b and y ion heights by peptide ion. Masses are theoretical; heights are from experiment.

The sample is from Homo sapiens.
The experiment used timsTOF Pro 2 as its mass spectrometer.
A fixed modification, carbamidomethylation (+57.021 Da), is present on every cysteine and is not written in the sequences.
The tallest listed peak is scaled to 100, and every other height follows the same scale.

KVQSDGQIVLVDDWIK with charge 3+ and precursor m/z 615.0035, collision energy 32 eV
388.203;40 = y6^2
446.276;31 = y3
478.264;43 = b9^2
494.279;48 = y8^2
558.288;14 = b5
615.310;38 = b6
676.330;41 = y5
743.368;54 = b7
744.391;68 = y13^2
775.398;41 = y6
856.452;74 = b8
888.483;100 = y7
955.521;38 = b9
987.551;37 = y8

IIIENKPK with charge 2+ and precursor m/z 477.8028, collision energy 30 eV
227.175;51 = b2
372.261;29 = y3
486.303;33 = y4
583.345;23 = b5
615.346;61 = y5
728.430;100 = y6
808.493;52 = b7
841.514;49 = y7

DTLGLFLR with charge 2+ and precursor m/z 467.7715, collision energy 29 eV
288.203;14 = y2
435.271;29 = y3
548.355;34 = y4
605.377;100 = y5
718.461;67 = y6
819.509;13 = y7

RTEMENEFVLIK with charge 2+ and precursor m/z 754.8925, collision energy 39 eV
260.197;100 = y2
373.281;94 = y3
472.349;54 = y4
518.239;56 = b4
619.418;6 = y5
647.282;33 = b5
761.325;61 = b6
890.367;99 = b7
1037.436;55 = b8
1136.504;98 = b9
1249.588;71 = b10
1251.629;5 = y10
1362.672;40 = b11

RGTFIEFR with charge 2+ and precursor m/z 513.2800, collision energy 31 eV
322.187;100 = y2
462.246;55 = b4
564.314;56 = y4
575.330;96 = b5
704.373;63 = b6
711.382;26 = y5
851.441;26 = b7
869.452;49 = y7

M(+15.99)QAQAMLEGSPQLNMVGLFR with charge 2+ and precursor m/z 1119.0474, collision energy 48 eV
492.293;59 = y4
677.275;100 = b6
790.359;71 = b7
976.423;54 = b9
1174.640;68 = y10
1560.820;42 = y14

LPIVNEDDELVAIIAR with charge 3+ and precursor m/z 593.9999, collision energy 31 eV
359.240;86 = y3
472.324;69 = y4
543.361;98 = y5
642.430;73 = y6
666.382;68 = b6
781.409;66 = b7
884.556;100 = y8
896.436;47 = b8
1025.479;50 = b9
1138.563;56 = b10
1308.668;54 = b12

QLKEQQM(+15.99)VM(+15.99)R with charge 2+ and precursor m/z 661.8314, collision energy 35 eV
421.223;100 = y3
499.287;91 = b4
568.258;32 = y4
953.418;96 = y7
1081.513;95 = y8

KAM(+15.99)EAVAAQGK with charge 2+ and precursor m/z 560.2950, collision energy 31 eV
403.230;50 = y4
474.267;47 = y5
573.336;59 = y6
644.373;55 = y7
646.323;60 = b6
717.360;62 = b7
773.415;56 = y8
788.397;100 = b8
916.456;30 = b9
920.451;38 = y9
973.477;60 = b10
991.488;51 = y10

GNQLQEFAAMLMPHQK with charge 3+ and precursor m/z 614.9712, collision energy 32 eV
275.171;26 = y2
300.130;57 = b3
377.207;67 = y6^2
412.230;95 = y3
509.283;83 = y4
513.765;78 = y9^2
541.273;31 = b5
640.324;72 = y5
651.820;69 = y11^2
715.850;100 = y12^2
753.408;64 = y6
817.384;38 = b7
884.448;35 = y7
888.421;92 = b8
955.485;27 = y8
959.458;6 = b9
1026.522;31 = y9
1090.499;20 = b10
1173.591;42 = y10
1302.633;24 = y11

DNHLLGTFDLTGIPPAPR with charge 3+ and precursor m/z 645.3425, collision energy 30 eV
269.161;24 = y5^2
343.209;14 = y3
367.136;16 = b3
440.262;14 = y4
480.220;13 = b4
507.238;17 = b9^2
537.314;100 = y5
563.780;10 = b10^2
593.304;4 = b5
614.304;25 = b11^2
642.815;27 = b12^2
650.326;14 = b6
650.398;10 = y6
699.357;16 = b13^2
707.420;33 = y7
747.883;14 = b14^2
751.373;9 = b7
808.468;16 = y8
880.454;4 = b17^2
898.442;10 = b8
921.552;11 = y9
1013.469;22 = b9
1126.553;30 = b10
1227.600;1 = b11
1284.622;10 = b12
1397.706;10 = b13

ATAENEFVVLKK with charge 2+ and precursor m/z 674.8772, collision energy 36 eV
275.208;78 = y2
373.172;74 = b4
388.292;47 = y3
487.360;100 = y4
586.429;31 = y5
616.257;27 = b6
733.497;81 = y6
862.394;5 = b8
862.540;41 = y7
961.463;36 = b9
976.583;39 = y8
1074.547;48 = b10
1105.625;23 = y9
1176.662;48 = y10

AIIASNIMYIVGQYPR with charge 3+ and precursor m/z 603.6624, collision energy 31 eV
360.195;100 = y6^2
369.250;48 = b4
435.235;24 = y3
456.282;64 = b5
563.294;77 = y4
570.325;52 = b6
620.315;46 = y5
620.331;79 = y10^2
683.409;26 = b7
719.383;67 = y6
814.449;71 = b8
832.468;94 = y7
977.512;75 = b9
995.531;43 = y8
1090.597;42 = b10
1126.571;32 = y9